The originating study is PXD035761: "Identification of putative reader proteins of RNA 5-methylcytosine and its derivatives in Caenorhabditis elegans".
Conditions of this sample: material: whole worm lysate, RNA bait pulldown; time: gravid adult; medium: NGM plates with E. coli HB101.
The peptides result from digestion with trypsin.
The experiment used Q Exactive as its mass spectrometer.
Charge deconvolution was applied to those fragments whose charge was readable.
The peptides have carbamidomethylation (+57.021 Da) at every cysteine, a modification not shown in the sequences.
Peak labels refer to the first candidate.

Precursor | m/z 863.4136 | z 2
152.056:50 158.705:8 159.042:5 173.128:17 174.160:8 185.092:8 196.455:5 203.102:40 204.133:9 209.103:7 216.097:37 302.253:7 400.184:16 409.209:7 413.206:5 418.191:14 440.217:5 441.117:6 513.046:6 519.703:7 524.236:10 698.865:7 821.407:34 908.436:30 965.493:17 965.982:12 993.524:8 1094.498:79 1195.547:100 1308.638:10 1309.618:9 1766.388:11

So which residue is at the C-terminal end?
K, that is, lysine.

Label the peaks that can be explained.
1195.55 y11, 1094.50 y10, 203.10 b2, 216.10 int. SQ, 821.41 y7, 908.44 y8, 400.18 b4-H2O, 418.19 b4, 1308.64 y12, 524.24 y4, 185.09 b2-H2O, 409.21 y3, 413.21 int. PSLD

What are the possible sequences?
TTSQITGESPSLDFDK
Certainty: 0.99